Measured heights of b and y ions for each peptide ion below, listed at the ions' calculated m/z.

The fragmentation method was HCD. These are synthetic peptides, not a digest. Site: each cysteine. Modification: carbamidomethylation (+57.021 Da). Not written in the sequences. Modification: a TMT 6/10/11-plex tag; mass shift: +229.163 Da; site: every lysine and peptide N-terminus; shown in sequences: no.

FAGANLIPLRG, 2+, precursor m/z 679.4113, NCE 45
232.140 11 y2
377.239 37 b1
442.277 36 y4
448.276 18 b2
505.297 20 b3
555.361 8 y5
576.334 37 b4
690.377 100 b5
803.461 22 b6
910.547 6 y9
916.545 6 b7
981.584 7 y10

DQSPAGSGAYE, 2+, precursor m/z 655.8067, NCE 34
148.060 26 y1
311.124 100 y2
345.197 17 b1
382.161 2 y3
439.182 2 y4
473.256 24 b2
560.288 71 b3
583.236 1 y6
657.341 3 b4
728.378 32 b5
751.326 1 y8
785.399 18 b6
872.431 14 b7
929.453 46 b8
1000.490 71 b9
1163.553 2 b10

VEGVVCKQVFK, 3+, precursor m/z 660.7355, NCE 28
329.239 100 b1
376.276 50 y1
458.281 50 b2
523.344 50 y2
679.897 100 b8²⁺
729.431 50 b9²⁺
761.963 50 y9²⁺
826.484 50 y10²⁺

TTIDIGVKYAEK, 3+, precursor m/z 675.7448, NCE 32
331.218 11 b1
376.276 20 y1
432.266 5 b2
505.318 8 y2
545.350 8 b3
548.842 16 y5²⁺
576.355 13 y3
598.376 7 y6²⁺
626.887 12 y7²⁺
643.908 34 b8²⁺
660.377 62 b4
683.429 100 y8²⁺
725.440 17 b9²⁺
739.419 15 y4
740.942 11 y9²⁺
760.958 6 b10²⁺
773.461 6 b5
797.484 6 y10²⁺
825.479 12 b11²⁺
830.482 5 b6
848.008 15 y11²⁺
929.551 5 b7

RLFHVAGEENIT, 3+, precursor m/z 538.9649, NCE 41
120.066 20 y1
233.150 4 y2
386.271 9 b1
392.245 90 b4²⁺
441.779 67 b5²⁺
477.298 60 b6²⁺
499.355 3 b2
505.809 49 b7²⁺
570.330 100 b8²⁺
634.851 69 b9²⁺
646.424 7 b3
691.873 70 b10²⁺
783.483 19 b4
882.551 4 b5
953.588 2 b6
1139.652 2 b8